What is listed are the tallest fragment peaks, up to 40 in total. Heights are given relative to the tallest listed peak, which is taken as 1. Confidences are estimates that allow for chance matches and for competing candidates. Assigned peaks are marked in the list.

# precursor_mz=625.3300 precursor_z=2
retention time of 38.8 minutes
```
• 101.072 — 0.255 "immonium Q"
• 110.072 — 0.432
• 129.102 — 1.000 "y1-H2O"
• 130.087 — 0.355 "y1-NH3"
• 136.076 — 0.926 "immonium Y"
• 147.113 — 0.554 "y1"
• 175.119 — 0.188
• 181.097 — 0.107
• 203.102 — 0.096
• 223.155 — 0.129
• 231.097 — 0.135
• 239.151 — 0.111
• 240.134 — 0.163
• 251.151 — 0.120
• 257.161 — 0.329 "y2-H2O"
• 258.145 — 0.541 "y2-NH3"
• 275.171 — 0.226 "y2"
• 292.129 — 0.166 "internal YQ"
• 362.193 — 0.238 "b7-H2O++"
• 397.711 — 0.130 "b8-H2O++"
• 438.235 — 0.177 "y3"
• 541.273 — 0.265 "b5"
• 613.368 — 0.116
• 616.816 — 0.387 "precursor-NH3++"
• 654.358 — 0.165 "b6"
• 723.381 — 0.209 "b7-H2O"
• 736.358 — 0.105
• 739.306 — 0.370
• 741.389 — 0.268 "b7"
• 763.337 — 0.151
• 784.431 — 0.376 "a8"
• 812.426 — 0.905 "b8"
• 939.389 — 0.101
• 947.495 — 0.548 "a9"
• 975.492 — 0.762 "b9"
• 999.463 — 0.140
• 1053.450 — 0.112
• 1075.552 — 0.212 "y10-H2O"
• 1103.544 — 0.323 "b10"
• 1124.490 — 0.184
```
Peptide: RAPSELSAYQK [99%]
Share of listed intensity explained: 77%; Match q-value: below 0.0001; Protein: Proteasome subunit alpha type (DPMN_044911, A0A9D4HZ59); Location: 51-61; Precursor neutral mass: 1248.645 Da; Order not shown by the fragments: R1-E5

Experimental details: The sample was taken from Dreissena rostriformis bugensis. The digest was prepared with trypsin. Measured on Q Exactive HF-X.